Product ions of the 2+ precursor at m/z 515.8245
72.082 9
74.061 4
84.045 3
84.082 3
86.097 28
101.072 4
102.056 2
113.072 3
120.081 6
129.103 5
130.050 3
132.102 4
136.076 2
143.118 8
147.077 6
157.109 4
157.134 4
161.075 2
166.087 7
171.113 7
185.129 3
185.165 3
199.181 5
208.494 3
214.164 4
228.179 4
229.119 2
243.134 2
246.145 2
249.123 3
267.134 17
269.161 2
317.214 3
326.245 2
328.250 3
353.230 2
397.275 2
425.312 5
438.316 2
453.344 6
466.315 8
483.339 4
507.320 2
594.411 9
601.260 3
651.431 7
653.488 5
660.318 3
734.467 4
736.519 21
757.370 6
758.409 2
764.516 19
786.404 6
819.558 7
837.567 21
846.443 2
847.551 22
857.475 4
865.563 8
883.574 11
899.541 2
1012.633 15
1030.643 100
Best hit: RPVLKGLTF
Probability correct: 0.99
Lower-ranked matches: none
Formula: C49H83N13O11
Precursor mass error: +0.9 ppm
Explained intensity: 62%
Backbone bonds with an ion: 6 of 8
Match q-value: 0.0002
Species: Homo sapiens
Peak labels: 166.087 = y1, 267.134 = y2, 353.230 = b3, 466.315 = b4, 594.411 = b5, 651.431 = b6, 764.516 = b7, 865.563 = b8, 249.123 = y2-H2O, 317.214 = b6-H2O++, 847.551 = b8-H2O, 438.316 = a4, 736.519 = a7, 837.567 = a8, 1030.643 = p, 72.082 = imm. V, 74.061 = imm. T, 84.082 = imm. K-NH3, 86.097 = imm. L/I, 120.081 = imm. F

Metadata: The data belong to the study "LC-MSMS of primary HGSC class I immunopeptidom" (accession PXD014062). Material from Homo sapiens was analysed. Sample conditions: material: ovarian tumor tissue; clinical group: high-grade serous ovarian carcinoma; extract: MHC class I immunoprecipitated peptides (W6/32). No protease was used to prepare these peptides. The instrument used was Q Exactive HF.